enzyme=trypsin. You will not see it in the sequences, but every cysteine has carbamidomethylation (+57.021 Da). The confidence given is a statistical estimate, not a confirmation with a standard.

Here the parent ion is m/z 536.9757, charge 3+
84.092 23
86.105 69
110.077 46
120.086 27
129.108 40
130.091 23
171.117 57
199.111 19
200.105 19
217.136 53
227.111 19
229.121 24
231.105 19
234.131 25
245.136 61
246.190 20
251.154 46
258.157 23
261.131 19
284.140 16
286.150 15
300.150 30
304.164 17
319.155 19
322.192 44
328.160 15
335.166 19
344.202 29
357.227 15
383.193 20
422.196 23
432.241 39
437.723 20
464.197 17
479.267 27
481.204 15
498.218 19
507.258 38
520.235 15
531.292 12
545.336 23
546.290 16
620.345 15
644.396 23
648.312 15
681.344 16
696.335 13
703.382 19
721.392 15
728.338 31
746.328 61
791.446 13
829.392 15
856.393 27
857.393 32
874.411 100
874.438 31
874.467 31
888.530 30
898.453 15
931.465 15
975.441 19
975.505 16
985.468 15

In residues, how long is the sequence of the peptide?
The peptide has 15 residues.

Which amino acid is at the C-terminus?
Lysine, symbol K.

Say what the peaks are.
b5-H2O^2 245.136 | b2 251.154 | b3 322.192 | y4 432.241 | b5 507.258 | int(IGE) 300.150 | y8 888.530 | a5 479.267 | y5 545.336 | y1-NH3 130.091 | y6 644.396 | y2 246.190 | b7-H2O 703.382 | y3-H2O 357.227 | b6 620.345 | b7 721.392 | y7 791.446 | parent-NH3^3 531.292

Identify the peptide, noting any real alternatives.
#1 LHAQGITPFVIGEVK (very high)